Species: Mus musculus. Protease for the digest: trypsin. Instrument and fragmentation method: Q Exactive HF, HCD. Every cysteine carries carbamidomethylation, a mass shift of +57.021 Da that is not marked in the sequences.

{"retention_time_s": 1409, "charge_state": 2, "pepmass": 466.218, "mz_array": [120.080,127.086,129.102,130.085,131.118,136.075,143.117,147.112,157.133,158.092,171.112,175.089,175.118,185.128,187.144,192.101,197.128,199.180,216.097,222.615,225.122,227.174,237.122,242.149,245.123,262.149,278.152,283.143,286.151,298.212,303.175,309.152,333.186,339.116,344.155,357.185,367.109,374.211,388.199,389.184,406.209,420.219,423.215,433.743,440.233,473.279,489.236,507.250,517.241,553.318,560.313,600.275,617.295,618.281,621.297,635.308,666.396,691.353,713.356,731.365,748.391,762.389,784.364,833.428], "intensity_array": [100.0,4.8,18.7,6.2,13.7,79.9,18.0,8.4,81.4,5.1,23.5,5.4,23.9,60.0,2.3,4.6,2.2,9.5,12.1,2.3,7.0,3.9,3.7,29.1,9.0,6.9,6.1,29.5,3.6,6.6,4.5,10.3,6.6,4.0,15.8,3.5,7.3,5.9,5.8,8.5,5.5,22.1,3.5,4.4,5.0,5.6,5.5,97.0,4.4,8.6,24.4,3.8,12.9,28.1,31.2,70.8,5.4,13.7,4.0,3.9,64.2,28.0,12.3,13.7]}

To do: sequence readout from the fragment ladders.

The precursor's neutral mass is 930.421 Da, given m/z 466.218 and charge 2+.

The y series is read from the C-terminus and starts from water plus a proton (19.018):
y1 147.112: +128.094 = K
y2 278.152: +131.040 = M
y3 406.209: +128.057 = Q
y5 621.297: +215.088 = a gap that may be N + T, or Q + S (this step gives no order)
y6 784.364: +163.067 = Y
MH+ - last y ion: 147.06 = F

Combined: FY<gap 215.088>QMK. These steps give only the mass of each gap.

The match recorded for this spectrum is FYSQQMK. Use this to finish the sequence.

215.088 Da is SQ, whose residues add up to 215.091.
Its calculated mass is 930.427 Da, and the precursor gives 930.421.

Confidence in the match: firm
Marked peaks:
120.080,imm(F)
129.102,y1-H2O
130.085,y1-NH3
136.075,imm(Y)
147.112,y1
278.152,y2
283.143,a2
344.155,int. SQQ
388.199,y3-H2O
389.184,y3-NH3
406.209,y3
517.241,y4-NH3
621.297,y5
784.364,y6
Probably co-isolated: VAAMSVAQR (2+), giving b2 171.112, y1 175.118, b3 242.149, y2 303.175, y3 374.211, y4 473.279, y5 560.313, y6 691.353, y7 762.389, y8 833.428